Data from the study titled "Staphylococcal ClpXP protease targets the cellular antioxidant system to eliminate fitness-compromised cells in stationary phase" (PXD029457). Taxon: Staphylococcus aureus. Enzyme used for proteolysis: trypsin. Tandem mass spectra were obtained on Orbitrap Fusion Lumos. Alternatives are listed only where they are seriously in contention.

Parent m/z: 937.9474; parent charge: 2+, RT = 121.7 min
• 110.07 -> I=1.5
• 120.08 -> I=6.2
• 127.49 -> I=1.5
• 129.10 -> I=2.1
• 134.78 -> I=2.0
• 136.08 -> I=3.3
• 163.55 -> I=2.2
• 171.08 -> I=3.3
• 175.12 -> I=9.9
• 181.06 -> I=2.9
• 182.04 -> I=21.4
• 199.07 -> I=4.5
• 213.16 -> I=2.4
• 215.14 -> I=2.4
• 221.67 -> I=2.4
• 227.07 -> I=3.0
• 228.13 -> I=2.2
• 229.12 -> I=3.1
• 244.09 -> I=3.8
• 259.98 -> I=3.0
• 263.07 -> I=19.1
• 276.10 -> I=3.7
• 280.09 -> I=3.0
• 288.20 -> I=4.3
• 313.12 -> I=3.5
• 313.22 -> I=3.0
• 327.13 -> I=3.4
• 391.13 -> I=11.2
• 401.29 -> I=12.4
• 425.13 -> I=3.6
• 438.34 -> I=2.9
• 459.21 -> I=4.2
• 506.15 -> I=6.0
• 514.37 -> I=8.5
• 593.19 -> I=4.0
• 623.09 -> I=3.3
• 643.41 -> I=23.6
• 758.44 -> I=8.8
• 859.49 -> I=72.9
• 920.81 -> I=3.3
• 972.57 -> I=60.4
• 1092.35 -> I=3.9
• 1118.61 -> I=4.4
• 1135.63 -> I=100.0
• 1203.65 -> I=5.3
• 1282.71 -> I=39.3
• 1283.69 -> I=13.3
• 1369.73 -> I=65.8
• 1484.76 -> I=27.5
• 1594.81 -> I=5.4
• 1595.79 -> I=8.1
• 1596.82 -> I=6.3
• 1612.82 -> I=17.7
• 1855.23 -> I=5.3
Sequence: DM(ox)QDSFYITDEILLR
Confidence: 99%
Bonds covered: 13 of 14
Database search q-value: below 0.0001
Observed mass: 1873.880 Da
Order taken from the database: D1-M2
Matched peaks:
120.08: imm F
136.08: imm Y
175.12: y1
199.07: b2-CH4SO
215.14: internal-IT
244.09: internal-QD
263.07: b2
276.10: internal-M(ox)Q
288.20: y2
327.13: b3-CH4SO
391.13: b3
401.29: y3
459.21: internal-ITDE
506.15: b4
514.37: y4
593.19: b5
643.41: y5
758.44: y6
859.49: y7
972.57: y8
1118.61: y9-NH3
1135.63: y9
1282.71: y10
1369.73: y11
1484.76: y12
1594.81: y13-H2O
1595.79: y13-NH3
1612.82: y13